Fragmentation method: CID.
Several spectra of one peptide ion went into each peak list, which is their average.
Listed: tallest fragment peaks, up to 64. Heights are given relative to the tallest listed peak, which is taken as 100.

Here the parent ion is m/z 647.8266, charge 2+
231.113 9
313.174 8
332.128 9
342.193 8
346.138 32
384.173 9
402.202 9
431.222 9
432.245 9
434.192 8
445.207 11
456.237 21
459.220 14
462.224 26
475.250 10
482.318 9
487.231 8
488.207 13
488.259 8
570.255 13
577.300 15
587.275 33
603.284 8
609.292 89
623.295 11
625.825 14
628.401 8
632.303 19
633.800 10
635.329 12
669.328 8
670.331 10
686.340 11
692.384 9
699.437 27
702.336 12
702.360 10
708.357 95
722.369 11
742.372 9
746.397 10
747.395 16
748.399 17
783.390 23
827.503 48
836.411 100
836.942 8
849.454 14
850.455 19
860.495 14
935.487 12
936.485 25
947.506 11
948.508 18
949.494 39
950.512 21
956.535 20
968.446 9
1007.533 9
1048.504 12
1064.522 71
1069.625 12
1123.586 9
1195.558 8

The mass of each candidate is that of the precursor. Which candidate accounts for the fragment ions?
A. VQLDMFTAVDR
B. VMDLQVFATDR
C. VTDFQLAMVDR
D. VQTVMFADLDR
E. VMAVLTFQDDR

Candidate B.

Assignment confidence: 0.99
Assigned peaks: 462.224 is y4; 609.292 is y5; 708.357 is y6; 836.411 is y7; 949.494 is y8; 475.250 is y8^2; 1064.522 is y9; 1195.558 is y10; 231.113 is b2; 346.138 is b3; 459.220 is b4; 587.275 is b5; 686.340 is b6; 570.255 is b5-NH3; 431.222 is a4; 456.237 is int DLQV; 488.207 is int MDLQ; 950.512 is y8 isotope